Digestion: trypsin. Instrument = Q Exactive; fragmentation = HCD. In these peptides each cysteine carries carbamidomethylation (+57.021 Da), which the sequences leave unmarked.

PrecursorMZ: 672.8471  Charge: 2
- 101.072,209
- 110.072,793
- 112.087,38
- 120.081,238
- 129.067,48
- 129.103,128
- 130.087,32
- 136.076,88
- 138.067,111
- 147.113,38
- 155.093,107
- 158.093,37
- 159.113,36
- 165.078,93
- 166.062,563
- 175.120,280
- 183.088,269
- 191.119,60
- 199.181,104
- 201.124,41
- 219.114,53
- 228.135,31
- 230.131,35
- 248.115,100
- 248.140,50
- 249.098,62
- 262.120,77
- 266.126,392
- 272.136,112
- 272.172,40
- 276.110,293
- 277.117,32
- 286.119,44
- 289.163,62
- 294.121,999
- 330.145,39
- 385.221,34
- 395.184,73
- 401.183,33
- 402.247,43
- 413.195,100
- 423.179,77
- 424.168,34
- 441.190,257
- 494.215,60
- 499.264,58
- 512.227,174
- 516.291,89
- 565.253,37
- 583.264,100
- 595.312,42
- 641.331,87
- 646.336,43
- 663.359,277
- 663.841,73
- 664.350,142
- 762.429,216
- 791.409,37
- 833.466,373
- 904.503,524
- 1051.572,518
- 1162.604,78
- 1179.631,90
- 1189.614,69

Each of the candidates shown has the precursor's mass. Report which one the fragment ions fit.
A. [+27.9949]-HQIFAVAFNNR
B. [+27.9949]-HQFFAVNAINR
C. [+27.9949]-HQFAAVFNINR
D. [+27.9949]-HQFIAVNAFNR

Which one? C, [+27.9949]-HQFAAVFNINR.

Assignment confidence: 90%
Fragment annotation:
101.072 imm. Q
110.072 imm. H
112.087 imm. R-NH3
120.081 imm. F
138.067 a(1)
158.093 y(1)-NH3
166.062 b(1)
175.120 y(1)
191.119 internal-FA-CO
219.114 internal-FA
228.135 internal-NI
262.120 internal-FN
266.126 a(2)
272.136 y(2)-NH3
276.110 b(2)-H2O
289.163 y(2)
294.121 b(2)
385.221 y(3)-NH3
402.247 y(3)
413.195 a(3)
423.179 b(3)-H2O
424.168 b(3)-NH3
441.190 b(3)
494.215 b(4)-H2O
499.264 y(4)-NH3
512.227 b(4)
516.291 y(4)
565.253 b(5)-H2O
583.264 b(5)
646.336 y(5)-NH3
663.359 y(5)
663.841 parent-H2O(2+)
762.429 y(6)
833.466 y(7)
904.503 y(8)
1051.572 y(9)
1162.604 y(10)-NH3
1179.631 y(10)